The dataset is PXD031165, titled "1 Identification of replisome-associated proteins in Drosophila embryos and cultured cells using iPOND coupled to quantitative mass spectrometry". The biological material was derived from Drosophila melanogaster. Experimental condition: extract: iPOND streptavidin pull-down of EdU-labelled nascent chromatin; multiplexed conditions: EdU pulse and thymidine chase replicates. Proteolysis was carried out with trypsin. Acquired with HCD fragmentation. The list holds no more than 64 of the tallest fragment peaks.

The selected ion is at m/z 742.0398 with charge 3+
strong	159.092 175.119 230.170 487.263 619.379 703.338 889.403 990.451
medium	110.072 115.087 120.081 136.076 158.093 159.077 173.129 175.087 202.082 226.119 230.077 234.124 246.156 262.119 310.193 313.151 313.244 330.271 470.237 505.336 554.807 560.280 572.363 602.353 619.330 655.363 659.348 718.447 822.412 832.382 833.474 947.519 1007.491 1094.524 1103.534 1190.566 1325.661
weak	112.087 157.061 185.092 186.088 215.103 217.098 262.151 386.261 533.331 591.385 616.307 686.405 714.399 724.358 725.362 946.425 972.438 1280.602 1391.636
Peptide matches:
1) NFK[TMT6plex]VDNSSLTGESEPQSR | 0.99
Modifications: a TMT 6/10/11-plex tag on K3
Intensity explained: 70%
Bonds covered: 15 of 17
Precursor neutral mass: 2223.098 Da
Order not shown by the fragments: N1-F2, P15-Q16
Assigned peaks: 175.119: y1 | 262.151: y2 | 487.263: y4 | 616.307: y5 | 703.338: y6 | 832.382: y7 | 889.403: y8 | 990.451: y9 | 1103.534: y10 | 1190.566: y11 | 1391.636: y13 | 262.119: b2 | 619.379: b3 | 310.193: b3^2 | 718.447: b4 | 833.474: b5 | 947.519: b6 | 158.093: y1-17 | 470.237: y4-17 | 972.438: y9-18 | 602.353: b3-17 | 659.348: b10-18^2 | 234.124: a2 | 591.385: a3 | 159.077: internal-TG | 202.082: internal-NS | 215.103: internal-VD | 226.119: internal-PQ | 230.077: internal-DN | 313.151: internal-PQS | 505.336: internal-FK[TMT6plex] | 572.363: internal-K[TMT6plex]VD | 686.405: internal-K[TMT6plex]VDN | 112.087: imm. R-17 | 120.081: imm. F | 230.170: intact tag